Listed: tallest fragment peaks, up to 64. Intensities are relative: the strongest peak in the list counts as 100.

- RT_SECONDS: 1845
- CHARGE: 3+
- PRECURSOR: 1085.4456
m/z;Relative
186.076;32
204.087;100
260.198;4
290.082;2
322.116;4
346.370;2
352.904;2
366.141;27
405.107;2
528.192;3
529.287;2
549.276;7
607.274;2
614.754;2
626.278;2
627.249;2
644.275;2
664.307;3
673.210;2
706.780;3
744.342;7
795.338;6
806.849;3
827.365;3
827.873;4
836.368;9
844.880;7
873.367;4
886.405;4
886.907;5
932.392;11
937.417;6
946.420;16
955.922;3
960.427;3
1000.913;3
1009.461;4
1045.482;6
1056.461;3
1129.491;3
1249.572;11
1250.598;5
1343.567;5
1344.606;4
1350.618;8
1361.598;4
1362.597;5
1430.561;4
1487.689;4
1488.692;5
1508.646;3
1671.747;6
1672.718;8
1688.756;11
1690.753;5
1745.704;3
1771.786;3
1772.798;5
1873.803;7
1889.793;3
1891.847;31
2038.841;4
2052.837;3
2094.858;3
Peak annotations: [(260.198, "y2"), (549.276, "y4"), (795.338, "y6"), (932.392, "y7"), (1045.482, "y8"), (1249.572, "y10"), (1350.618, "y11"), (1487.689, "y12"), (744.342, "y12^2"), (644.275, "b6"), (322.116, "b3-NH3"), (627.249, "b6-NH3"), (706.780, "b12-NH3^2"), (186.076, "HexNAc-H2O"), (204.087, "HexNAc"), (366.141, "HexHexNAc"), (528.192, "Hex2HexNAc"), (844.880, "Y0^2"), (946.420, "Y1^2"), (1688.756, "Y0"), (1891.847, "Y1"), (290.082, "C(cam)E internal"), (405.107, "DC(cam)E internal"), (1488.692, "y12 13C")]
Best match: SNHTGFLHMDC(cam)EIK carrying about 1566 Da of N-glycan of unsettled composition
How sure: fairly high, 90%

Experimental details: Sample organism: Homo sapiens. The proteins underwent trypsin digestion. MS/MS on Q Exactive, fragmentation by HCD.